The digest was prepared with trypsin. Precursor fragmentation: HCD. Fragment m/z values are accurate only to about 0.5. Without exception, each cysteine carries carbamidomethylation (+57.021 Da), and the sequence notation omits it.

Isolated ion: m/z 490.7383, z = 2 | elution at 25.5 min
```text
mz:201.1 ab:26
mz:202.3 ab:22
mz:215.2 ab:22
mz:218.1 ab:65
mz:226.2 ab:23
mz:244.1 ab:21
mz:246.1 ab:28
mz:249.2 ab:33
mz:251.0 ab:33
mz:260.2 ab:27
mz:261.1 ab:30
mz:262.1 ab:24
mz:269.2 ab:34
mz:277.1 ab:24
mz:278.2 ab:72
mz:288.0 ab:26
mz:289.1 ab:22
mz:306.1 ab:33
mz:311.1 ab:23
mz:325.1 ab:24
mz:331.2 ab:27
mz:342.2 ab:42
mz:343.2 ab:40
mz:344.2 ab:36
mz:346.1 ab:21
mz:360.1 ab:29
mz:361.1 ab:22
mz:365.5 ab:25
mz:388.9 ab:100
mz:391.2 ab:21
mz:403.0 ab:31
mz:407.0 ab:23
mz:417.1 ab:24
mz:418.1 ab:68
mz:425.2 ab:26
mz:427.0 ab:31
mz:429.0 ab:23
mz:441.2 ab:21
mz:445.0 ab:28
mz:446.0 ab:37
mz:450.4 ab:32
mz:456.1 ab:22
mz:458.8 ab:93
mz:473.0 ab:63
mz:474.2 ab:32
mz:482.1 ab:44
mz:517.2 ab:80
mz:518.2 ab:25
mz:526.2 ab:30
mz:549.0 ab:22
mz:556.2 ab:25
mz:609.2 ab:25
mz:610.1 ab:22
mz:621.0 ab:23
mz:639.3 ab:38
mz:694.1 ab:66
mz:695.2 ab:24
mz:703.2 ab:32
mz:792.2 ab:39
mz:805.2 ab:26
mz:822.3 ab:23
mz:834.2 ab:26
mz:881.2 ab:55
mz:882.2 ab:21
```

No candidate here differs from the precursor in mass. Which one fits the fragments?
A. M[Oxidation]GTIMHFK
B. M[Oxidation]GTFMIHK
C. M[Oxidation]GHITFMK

C
The b and y ions that match come to 6 for A, 5 for B and 11 for C.

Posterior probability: 99%
Labelled peaks:
278.2,y2
425.2,y3
526.2,y4
639.3,y5
388.9,y6++
342.2,b3
556.2,b5
703.2,b6
834.2,b7
260.2,y2-H2O
482.1,parent-H2O++